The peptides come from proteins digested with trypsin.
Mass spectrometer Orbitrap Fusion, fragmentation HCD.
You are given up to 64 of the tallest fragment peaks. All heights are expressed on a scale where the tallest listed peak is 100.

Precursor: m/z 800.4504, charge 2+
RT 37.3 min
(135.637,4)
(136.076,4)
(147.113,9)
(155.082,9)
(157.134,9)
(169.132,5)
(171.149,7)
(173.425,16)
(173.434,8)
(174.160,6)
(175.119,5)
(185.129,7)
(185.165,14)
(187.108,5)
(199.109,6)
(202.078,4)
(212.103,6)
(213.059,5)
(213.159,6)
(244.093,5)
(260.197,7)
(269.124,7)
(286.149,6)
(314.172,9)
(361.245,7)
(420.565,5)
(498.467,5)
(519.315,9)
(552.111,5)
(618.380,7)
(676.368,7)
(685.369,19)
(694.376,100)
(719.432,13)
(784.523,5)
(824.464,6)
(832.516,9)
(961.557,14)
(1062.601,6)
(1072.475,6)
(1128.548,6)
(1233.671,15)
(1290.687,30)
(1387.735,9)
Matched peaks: 147.113: y_1; 155.082: int PG; 185.165: a_2; 187.108: int VS; 212.103: int PGG; 213.159: b_2; 260.197: y_2; 269.124: int PGGG; 361.245: y_3; 519.315: y_5; 618.380: y_6; 685.369: y_15-H2O++; 694.376: y_15++; 719.432: y_7; 832.516: y_8; 961.557: y_9; 1062.601: y_10; 1233.671: y_13; 1290.687: y_14; 1387.735: y_15
Call: LVPGGGGTELTVSATLK [confident, 99%]
Molecular formula: C70H122N18O24
Explained intensity: 66%
Backbone bonds with an ion: 12 of 16
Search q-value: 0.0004
Residues the ladder does not order: L1-V2, S13-A14